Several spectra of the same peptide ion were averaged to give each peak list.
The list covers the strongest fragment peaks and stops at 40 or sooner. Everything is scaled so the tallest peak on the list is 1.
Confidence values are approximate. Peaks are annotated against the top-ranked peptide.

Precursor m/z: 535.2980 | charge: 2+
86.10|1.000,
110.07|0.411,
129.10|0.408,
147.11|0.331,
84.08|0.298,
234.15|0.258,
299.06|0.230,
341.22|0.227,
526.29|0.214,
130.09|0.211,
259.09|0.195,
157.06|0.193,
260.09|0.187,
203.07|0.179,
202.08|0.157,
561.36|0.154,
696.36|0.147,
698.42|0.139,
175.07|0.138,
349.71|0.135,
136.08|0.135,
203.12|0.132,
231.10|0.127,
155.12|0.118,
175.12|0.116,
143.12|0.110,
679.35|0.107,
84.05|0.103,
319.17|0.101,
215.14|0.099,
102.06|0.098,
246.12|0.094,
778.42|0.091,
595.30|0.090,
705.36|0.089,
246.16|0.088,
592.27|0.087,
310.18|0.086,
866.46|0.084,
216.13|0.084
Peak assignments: y_1+ +K (147.11) | y_2+ +S (234.15) | y_5+ +TLL (561.36) | y_6+ +H (698.42) | y_6++ (349.71) | b_2+ +EE (259.09) | y_1-H2O+ (129.10) | y_1-NH3+ (130.09) | y_2-H2O+ (216.13) | b_5-H2O+ (592.27) | b_6-H2O+ (705.36) | a_1+ (102.06) | a_2+ (231.10) | precursor-H2O++ (526.29) | TL internal (215.14) | immonium E-H2O (84.05) | immonium K-NH3 (84.08) | immonium L/I (86.10) | immonium H (110.07)
Shortlist:
1) EEIHTLLSK	99%
Intensity explained: 61%
Cleavages seen: 5 of 8
Order not shown by the fragments: T5-L7

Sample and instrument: The sample is from Escherichia coli. Ion dissociation was performed by HCD.